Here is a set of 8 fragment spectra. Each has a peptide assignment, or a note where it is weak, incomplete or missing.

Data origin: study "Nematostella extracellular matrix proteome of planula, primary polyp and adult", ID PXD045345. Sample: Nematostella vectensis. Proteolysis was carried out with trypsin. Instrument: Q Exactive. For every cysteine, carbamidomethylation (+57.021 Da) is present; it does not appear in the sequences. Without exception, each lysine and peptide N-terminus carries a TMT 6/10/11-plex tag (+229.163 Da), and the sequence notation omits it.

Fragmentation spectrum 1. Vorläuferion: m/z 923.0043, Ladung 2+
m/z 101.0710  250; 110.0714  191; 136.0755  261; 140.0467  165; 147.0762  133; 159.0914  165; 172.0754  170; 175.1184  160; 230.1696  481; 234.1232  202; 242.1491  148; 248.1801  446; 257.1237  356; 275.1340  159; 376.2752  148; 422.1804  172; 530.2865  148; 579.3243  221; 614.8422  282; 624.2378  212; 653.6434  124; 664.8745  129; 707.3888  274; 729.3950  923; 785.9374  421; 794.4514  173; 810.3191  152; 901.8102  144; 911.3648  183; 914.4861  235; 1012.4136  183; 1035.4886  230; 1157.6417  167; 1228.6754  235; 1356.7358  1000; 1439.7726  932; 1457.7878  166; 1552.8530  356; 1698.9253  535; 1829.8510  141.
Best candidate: KYEMFAQTLQQ (prob. 99%)
PTMs: only the fixed ones
Theoretical neutral mass: 1843.9908 Da
Mass error: +1.8 ppm
Peaks accounted for: 101.0710 (imm. Q), 136.0755 (imm. Y), 147.0762 (y1+), 230.1696 (tag ion), 242.1491 (LQ internal), 257.1237 (y2-H2O+), 275.1340 (y2+), 579.3243 (b5++), 614.8422 (b6++), 729.3950 (b8++), 785.9374 (b9++), 914.4861 (p-NH3++), 1157.6417 (b5+), 1228.6754 (b6+), 1356.7358 (b7+), 1439.7726 (b8-H2O+), 1457.7878 (b8+), 1552.8530 (b9-H2O+), 1698.9253 (b10+)

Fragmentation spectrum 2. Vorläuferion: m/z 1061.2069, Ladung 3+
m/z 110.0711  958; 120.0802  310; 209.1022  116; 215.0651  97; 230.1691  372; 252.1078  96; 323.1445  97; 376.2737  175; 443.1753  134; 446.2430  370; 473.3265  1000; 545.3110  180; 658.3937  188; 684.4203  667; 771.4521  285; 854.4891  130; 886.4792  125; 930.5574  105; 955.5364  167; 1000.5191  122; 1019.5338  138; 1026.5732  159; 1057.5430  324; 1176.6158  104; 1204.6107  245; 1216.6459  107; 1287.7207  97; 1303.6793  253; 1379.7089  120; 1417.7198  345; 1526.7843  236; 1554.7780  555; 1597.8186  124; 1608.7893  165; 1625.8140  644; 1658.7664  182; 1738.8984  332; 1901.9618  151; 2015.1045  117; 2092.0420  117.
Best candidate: TDVINNGGGFVNHALYW[+3.9949]ATM[+15.9949]SPNPK (prob. 90%)
PTMs: oxidation to kynurenine on W17 and oxidation on M20
Theoretical neutral mass: 3180.6068 Da
Mass error: -2.5 ppm
Peaks accounted for: 110.0711 (imm. H), 120.0802 (imm. F), 209.1022 (HA internal), 230.1691 (tag ion), 252.1078 (NH internal), 323.1445 (NHA internal), 376.2737 (y1+), 446.2430 (b2+), 473.3265 (y2+), 545.3110 (b3+), 658.3937 (b4+), 684.4203 (y4+), 771.4521 (y5+), 854.4891 (y6-CH4SO+), 886.4792 (b6+), 955.5364 (y7-CH4SO+), 1000.5191 (b8+), 1019.5338 (y7+), 1026.5732 (y8-CH4SO+), 1057.5430 (b9+), 1176.6158 (a10+), 1204.6107 (b10+), 1216.6459 (y9-CH4SO+), 1303.6793 (b11+), 1379.7089 (y10-CH4SO+), 1417.7198 (b12+), 1526.7843 (a13+), 1554.7780 (b13+), 1597.8186 (a14+), 1608.7893 (b14-NH3+), 1625.8140 (b14+), 1738.8984 (b15+), 1901.9618 (b16+), 2092.0420 (b17+)

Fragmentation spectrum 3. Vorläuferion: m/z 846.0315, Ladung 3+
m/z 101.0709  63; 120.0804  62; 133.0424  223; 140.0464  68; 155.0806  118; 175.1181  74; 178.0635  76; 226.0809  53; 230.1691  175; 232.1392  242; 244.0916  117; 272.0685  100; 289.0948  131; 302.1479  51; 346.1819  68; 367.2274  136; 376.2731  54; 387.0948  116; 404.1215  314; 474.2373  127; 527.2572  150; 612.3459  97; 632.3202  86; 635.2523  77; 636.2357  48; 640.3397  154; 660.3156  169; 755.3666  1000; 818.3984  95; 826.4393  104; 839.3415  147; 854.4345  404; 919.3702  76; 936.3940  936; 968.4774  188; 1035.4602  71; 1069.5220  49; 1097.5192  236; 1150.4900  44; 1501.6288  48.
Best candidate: HCIDVNECQ[+0.9840]DVPGFCENGR (prob. 95%)
PTMs: deamidation on Q9
Theoretical neutral mass: 2535.0780 Da
Mass error: -2.1 ppm
Peaks accounted for: 120.0804 (imm. F), 133.0424 (imm. C(cam)), 155.0806 (PG internal), 175.1181 (y1+), 226.0809 (NE-H2O internal), 230.1691 (tag ion), 232.1392 (y2+), 244.0916 (NE internal), 302.1479 (PGF internal), 346.1819 (y3+), 367.2274 (b1+), 404.1215 (NEC internal), 527.2572 (b2+), 612.3459 (a3+), 635.2523 (y5+), 640.3397 (b3+), 755.3666 (b4+), 826.4393 (a5+), 839.3415 (y7+), 854.4345 (b5+), 919.3702 (y8-NH3+), 936.3940 (y8+), 968.4774 (b6+), 1035.4602 (y9+), 1069.5220 (a7+), 1097.5192 (b7+), 1150.4900 (y10+), 1501.6288 (b10+)

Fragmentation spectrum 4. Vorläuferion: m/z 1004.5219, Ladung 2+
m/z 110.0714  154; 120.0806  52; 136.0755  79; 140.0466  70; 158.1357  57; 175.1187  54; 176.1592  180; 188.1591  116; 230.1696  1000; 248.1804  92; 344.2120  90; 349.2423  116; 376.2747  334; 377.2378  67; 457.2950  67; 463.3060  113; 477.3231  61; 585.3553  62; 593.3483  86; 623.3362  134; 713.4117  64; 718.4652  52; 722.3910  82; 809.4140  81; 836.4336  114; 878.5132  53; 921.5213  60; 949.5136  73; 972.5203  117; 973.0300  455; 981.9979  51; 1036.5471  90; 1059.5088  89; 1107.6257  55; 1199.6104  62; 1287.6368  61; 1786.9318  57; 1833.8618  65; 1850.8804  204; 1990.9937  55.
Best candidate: FM[+15.9949]VYDIDSASGSLK via the M+1 peak (prob. 55%) / VPDTWHAPLGMNERR (prob. 5%) / something else (prob. 40%)
Peaks accounted for for the first candidate: 120.0806 (imm. F), 136.0755 (imm. Y), 230.1696 (tag ion), 349.2423 (a1+), 376.2747 (y1+), 377.2378 (b1+), 623.3362 (b3+), 878.5132 (y7+)

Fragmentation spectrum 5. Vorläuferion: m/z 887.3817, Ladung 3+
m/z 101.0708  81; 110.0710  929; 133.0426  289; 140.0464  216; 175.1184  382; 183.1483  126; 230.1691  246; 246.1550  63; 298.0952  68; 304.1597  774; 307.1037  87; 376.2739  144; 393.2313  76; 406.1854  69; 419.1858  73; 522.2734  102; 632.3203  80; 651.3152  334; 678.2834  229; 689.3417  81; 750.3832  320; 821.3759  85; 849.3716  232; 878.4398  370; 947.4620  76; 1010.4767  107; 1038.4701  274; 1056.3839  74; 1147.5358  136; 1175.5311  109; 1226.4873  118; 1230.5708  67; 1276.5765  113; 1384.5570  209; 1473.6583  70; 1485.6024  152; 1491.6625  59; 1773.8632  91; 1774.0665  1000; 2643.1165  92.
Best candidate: YEEVQCHTGTGLCW[+31.9898]CVDER (prob. 90%)
PTMs: dioxidation on W14
Theoretical neutral mass: 2659.1304 Da
Mass error: -2.7 ppm
Peaks accounted for: 101.0708 (imm. Q), 110.0710 (imm. H), 133.0426 (imm. C(cam)), 175.1184 (y1+), 230.1691 (tag ion), 298.0952 (CH internal), 304.1597 (y2+), 393.2313 (b1+), 419.1858 (y3+), 522.2734 (b2+), 651.3152 (b3+), 678.2834 (y5+), 750.3832 (b4+), 878.4398 (b5+), 1010.4767 (a6+), 1038.4701 (b6+), 1056.3839 (y7+), 1147.5358 (a7+), 1175.5311 (b7+), 1226.4873 (y9+), 1276.5765 (b8+), 1384.5570 (y11+), 1473.6583 (b11-H2O+), 1485.6024 (y12+), 1491.6625 (b11+)

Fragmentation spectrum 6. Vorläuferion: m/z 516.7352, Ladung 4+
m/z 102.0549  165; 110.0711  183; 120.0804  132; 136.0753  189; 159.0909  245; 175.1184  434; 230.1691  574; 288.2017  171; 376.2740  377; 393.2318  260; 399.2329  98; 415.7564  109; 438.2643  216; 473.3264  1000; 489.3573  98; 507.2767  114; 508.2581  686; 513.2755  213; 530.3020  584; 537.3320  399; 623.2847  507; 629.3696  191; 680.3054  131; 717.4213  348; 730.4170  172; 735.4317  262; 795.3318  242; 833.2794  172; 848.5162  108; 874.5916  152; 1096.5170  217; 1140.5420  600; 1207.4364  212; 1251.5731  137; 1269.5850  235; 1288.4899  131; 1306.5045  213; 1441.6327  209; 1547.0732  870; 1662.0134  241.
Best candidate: YDDGDESWVTVNQLR plus a calcium ion in place of two protons (+37.947 Da), site not determined (prob. 90%)
Peaks accounted for: 136.0753 (imm. Y), 159.0909 (imm. W), 175.1184 (y1+), 230.1691 (tag ion), 288.2017 (y2+), 393.2318 (b1+), 399.2329 (y3-NH3+), 508.2581 (b2+), 513.2755 (y4-NH3+), 530.3020 (y4+), 623.2847 (b3+), 629.3696 (y5+), 680.3054 (b4+), 730.4170 (y6+), 795.3318 (b5+), 1251.5731 (y10-H2O+), 1269.5850 (y10+), 1441.6327 (y12+)

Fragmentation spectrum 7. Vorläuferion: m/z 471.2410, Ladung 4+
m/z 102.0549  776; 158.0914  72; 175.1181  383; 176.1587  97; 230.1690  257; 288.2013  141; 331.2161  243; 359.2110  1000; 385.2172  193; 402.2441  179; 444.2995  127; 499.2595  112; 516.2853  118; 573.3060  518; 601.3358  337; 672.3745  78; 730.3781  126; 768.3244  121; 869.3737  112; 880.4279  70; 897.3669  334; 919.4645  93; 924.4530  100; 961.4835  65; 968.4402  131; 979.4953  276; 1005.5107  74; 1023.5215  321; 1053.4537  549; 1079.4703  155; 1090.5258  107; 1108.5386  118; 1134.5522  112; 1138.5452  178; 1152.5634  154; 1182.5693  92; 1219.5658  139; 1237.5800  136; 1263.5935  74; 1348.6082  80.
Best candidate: ELEEEVTLVGNNLR, carrying a calcium ion in place of two protons (+37.947 Da) at an undetermined site (prob. 90%)
Peaks accounted for: 102.0549 (imm. E), 158.0914 (y1-NH3+), 175.1181 (y1+), 230.1690 (tag ion), 288.2013 (y2+), 331.2161 (a1+), 359.2110 (b1+), 385.2172 (y3-NH3+), 402.2441 (y3+), 444.2995 (a2+), 499.2595 (y4-NH3+), 516.2853 (y4+), 573.3060 (y5+), 601.3358 (b3+), 672.3745 (y6+), 730.3781 (b4+), 869.3737 (a5+), 897.3669 (b5+), 1079.4703 (b7-H2O+), 1134.5522 (y10-H2O+), 1152.5634 (y10+), 1263.5935 (y11-H2O+)

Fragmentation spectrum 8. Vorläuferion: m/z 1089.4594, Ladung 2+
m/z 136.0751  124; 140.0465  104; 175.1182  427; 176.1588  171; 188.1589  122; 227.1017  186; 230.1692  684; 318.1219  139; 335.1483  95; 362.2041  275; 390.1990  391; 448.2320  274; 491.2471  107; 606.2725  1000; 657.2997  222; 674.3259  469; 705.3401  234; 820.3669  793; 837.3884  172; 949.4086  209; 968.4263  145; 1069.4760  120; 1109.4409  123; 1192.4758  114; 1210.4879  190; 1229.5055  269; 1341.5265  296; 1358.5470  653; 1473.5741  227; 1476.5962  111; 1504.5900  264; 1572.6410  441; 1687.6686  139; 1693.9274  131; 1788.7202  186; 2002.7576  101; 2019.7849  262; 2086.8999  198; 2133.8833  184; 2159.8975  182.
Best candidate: CTDVDECTMYPQ[+0.9840]LCR (prob. 95%)
PTMs: deamidation on Q12
Theoretical neutral mass: 2176.9100 Da
Mass error: -2.7 ppm
Peaks accounted for: 136.0751 (imm. Y), 175.1182 (y1+), 227.1017 (PQ[+0.9840] internal), 230.1692 (tag ion), 318.1219 (y2-NH3+), 335.1483 (y2+), 362.2041 (a1+), 390.1990 (b1+), 448.2320 (y3+), 491.2471 (b2+), 606.2725 (b3+), 657.2997 (y5-NH3+), 674.3259 (y5+), 705.3401 (b4+), 820.3669 (b5+), 837.3884 (y6+), 949.4086 (b6+), 968.4263 (y7+), 1069.4760 (y8+), 1109.4409 (b7+), 1192.4758 (b8-H2O+), 1210.4879 (b8+), 1229.5055 (y9+), 1341.5265 (b9+), 1358.5470 (y10+), 1473.5741 (y11+), 1476.5962 (a10+), 1504.5900 (b10+), 1572.6410 (y12+), 1687.6686 (y13+), 1788.7202 (y14+)